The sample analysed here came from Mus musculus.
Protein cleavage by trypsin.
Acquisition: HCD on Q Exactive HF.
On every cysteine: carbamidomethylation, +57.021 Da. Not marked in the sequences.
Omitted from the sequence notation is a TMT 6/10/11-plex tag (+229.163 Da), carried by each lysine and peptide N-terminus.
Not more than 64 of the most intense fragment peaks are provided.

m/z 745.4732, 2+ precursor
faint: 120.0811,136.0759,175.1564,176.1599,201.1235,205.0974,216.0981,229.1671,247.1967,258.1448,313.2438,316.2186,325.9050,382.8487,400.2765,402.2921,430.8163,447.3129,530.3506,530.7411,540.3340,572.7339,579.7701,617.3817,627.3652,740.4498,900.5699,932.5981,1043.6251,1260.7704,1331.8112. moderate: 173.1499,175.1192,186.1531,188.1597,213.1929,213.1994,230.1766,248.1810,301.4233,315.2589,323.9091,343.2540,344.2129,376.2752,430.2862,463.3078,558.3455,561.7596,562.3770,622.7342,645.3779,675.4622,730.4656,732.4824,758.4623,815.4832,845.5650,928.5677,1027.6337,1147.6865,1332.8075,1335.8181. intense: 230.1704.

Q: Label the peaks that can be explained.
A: 376.2752 -> y1, 463.3078 -> y2, 562.3770 -> y3, 675.4622 -> y4, 732.4824 -> y5, 845.5650 -> y6, 932.5981 -> y7, 1147.6865 -> y9, 343.2540 -> b1, 430.2862 -> b2, 558.3455 -> b3, 645.3779 -> b4, 758.4623 -> b5, 815.4832 -> b6, 928.5677 -> b7, 1027.6337 -> b8, 1043.6251 -> y8-17, 540.3340 -> b3-18, 627.3652 -> b4-18, 740.4498 -> b5-18, 315.2589 -> a1, 402.2921 -> a2, 530.3506 -> a3, 617.3817 -> a4, 730.4656 -> a5, 900.5699 -> a7, 201.1235 -> internal SL, 216.0981 -> internal SQ, 258.1448 -> internal SLG, 230.1704 -> whole tag

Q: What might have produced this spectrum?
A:
1. LSQSLGLVSK, 0.99

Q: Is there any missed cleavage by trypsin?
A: No site was missed.

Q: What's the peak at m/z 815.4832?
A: m/z 815.4832: b6, the first 6 residues (LSQSLG), charge 1+.

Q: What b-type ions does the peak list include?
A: b1, b2, b3, b4, b5, b6, b7 and b8.